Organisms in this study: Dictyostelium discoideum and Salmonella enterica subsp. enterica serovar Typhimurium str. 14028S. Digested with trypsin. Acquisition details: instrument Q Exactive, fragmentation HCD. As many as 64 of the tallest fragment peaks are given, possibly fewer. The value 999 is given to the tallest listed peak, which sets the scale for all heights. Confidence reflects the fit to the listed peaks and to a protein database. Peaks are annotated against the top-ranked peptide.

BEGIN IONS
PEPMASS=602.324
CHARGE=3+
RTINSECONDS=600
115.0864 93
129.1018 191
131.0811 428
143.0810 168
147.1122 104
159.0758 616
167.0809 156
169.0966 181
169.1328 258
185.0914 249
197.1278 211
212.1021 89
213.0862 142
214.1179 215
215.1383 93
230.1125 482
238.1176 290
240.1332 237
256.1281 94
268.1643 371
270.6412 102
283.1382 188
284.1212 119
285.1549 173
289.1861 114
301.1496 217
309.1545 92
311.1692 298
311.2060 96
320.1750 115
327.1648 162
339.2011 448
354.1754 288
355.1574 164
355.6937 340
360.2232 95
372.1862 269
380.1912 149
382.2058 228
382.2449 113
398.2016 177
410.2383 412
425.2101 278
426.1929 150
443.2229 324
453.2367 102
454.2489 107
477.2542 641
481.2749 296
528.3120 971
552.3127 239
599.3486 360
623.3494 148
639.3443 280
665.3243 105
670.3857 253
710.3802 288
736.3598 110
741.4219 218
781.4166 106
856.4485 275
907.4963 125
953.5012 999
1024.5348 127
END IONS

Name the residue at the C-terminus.
Lysine, written K.

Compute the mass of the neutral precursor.
Computed: 1803.950 Da. Method: (m/z − 1.00728) × 3.

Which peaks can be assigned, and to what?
{"y(1)": 147.1122, "y(3)": 289.1861, "y(4)": 360.2232, "y(6)": 528.3120, "y(7)": 599.3486, "y(8)": 670.3857, "y(9)": 741.4219, "y(10)": 856.4485, "y(11)": 953.5012, "y(11)++": 477.2542, "y(12)": 1024.5348, "b(2)": 159.0758, "b(3)": 230.1125, "b(4)": 301.1496, "b(5)": 372.1862, "b(6)": 443.2229, "b(8)": 639.3443, "b(9)": 710.3802, "b(10)": 781.4166, "y(1)-H2O": 129.1018, "b(3)-H2O": 212.1021, "b(4)-H2O": 283.1382, "b(5)-H2O": 354.1754, "b(6)-H2O": 425.2101, "a(2)": 131.0811, "int. AA-CO": 115.0864, "int. AA": 143.0810, "int. AP": 169.0966, "int. PV-CO": 169.1328, "int. PS(+27.99)-CO": 185.0914, "int. PV": 197.1278, "int. PS(+27.99)": 213.0862, "int. AAA": 214.1179, "int. AAP": 240.1332, "int. APV": 268.1643, "int. APS(+27.99)": 284.1212, "int. AAAA": 285.1549, "int. AAAP": 311.1692, "int. AAPV": 339.2011, "int. AAPS(+27.99)": 355.1574, "int. PAAAA": 382.2058, "int. PVAAA": 410.2383}

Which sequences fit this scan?
SAAAAAPVAAAPS(+27.99)AAAPAAAAK, fairly confident, 90%

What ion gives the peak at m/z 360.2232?
The peak at m/z 360.2232 is assigned to y(4), which represents the last 4 residues (AAAK), charge 1+.

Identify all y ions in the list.
y1, y3, y4, y6, y7, y8, y9, y10, y11 and y12.

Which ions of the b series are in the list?
b2, b3, b4, b5, b6, b8, b9 and b10.